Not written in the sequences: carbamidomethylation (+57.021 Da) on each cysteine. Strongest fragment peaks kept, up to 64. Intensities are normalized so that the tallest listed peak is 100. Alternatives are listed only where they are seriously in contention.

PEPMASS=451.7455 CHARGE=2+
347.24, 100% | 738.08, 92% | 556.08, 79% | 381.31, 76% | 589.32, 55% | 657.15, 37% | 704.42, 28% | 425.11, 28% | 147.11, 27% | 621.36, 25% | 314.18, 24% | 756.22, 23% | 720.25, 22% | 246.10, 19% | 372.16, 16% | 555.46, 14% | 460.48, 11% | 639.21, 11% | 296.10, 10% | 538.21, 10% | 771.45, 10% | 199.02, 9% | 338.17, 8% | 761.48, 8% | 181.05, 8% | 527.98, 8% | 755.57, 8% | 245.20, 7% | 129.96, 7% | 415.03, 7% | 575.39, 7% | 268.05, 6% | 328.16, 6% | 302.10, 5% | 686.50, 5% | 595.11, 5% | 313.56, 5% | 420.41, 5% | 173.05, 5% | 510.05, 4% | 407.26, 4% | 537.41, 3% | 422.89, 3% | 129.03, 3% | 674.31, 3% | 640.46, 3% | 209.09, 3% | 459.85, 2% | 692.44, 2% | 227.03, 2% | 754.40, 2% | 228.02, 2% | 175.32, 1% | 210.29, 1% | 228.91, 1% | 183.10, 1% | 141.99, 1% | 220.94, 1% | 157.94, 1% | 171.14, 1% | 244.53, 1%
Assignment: (fo)-IGDEITVK 85%
PTMs: formylation on the N-terminus; Molecular formula: C39H67N9O15; Calculated mass: 901.4757 Da; Precursor mass error: +0.9 ppm; Matched intensity: 65%; Cleavages seen: 7 of 7; From protein: Ribonuclease R (rnr, O32231); Taxon: Bacillus subtilis; Observed mass: 901.476 Da; Order not fixed by the main ion series: none
Fragment matches: 147.11 y1 | 246.10 y2 | 347.24 y3 | 460.48 y4 | 589.32 y5 | 704.42 y6 | 761.48 y7 | 381.31 y7^2+ | 199.02 b2 | 314.18 b3 | 556.08 b5 | 657.15 b6 | 756.22 b7 | 129.03 y1-18 | 686.50 y6-18 | 181.05 b2-18 | 296.10 b3-18 | 425.11 b4-18 | 538.21 b5-18 | 639.21 b6-18

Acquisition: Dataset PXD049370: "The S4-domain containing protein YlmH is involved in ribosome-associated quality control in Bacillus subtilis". Sample source (organism): Bacillus subtilis subsp. subtilis str. 168. Recorded for this sample: strain: 168; material: cells; medium: LB; extract: anti-FLAG affinity pull-down, in-gel tryptic digest. The protein sample was treated with trypsin for digestion. Recorded on Q Exactive Plus. Fragments were measured at unit resolution, so match them within 0.5 m/z.